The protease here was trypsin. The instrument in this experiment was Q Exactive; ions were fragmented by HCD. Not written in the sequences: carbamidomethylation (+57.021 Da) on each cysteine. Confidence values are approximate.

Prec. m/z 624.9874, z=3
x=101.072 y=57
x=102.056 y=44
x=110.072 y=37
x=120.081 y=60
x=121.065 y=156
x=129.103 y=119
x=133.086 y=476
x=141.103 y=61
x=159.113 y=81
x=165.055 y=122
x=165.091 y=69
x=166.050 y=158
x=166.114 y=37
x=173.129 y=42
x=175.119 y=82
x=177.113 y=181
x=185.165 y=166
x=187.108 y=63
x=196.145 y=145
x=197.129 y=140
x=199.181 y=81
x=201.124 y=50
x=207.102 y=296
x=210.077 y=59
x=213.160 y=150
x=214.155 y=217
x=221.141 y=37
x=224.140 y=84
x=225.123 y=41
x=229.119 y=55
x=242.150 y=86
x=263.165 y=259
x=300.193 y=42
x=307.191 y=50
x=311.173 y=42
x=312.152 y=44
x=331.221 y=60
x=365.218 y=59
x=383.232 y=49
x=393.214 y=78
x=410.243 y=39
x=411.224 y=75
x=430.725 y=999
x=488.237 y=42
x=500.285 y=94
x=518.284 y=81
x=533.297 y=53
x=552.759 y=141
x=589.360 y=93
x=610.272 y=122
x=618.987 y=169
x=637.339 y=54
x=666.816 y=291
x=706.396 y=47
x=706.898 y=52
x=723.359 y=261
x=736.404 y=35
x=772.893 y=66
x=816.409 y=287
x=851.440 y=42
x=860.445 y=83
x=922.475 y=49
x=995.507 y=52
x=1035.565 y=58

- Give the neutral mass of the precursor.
  1871.940 Da, where the mass equals 3 times (m/z − 1.00728).

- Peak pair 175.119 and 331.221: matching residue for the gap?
  That is a gap of 156.102, so it matches arginine (R) (residue mass 156.101).

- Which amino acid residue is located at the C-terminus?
  R (arginine).

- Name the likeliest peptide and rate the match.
  QLSVLLDEDPATMERR (confidence 0.99)

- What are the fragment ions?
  {"175.119": "y1", "331.221": "y2", "166.114": "y2(2+)", "860.445": "y7", "430.725": "y7(2+)", "488.237": "y8(2+)", "552.759": "y9(2+)", "610.272": "y10(2+)", "666.816": "y11(2+)", "723.359": "y12(2+)", "772.893": "y13(2+)", "816.409": "y14(2+)", "242.150": "b2", "224.140": "b2-H2O", "225.123": "b2-NH3", "311.173": "b3-H2O", "312.152": "b3-NH3", "410.243": "b4-H2O", "411.224": "b4-NH3", "995.507": "b9-H2O", "101.072": "a1", "214.155": "a2", "618.987": "parent-H2O(3+)", "159.113": "int(SV-CO)", "173.129": "int(LS-CO)", "185.165": "int(VL-CO)", "187.108": "int(SV)", "201.124": "int(LS)", "213.160": "int(VL)", "229.119": "int(LD)", "300.193": "int(LSV)", "102.056": "imm. E"}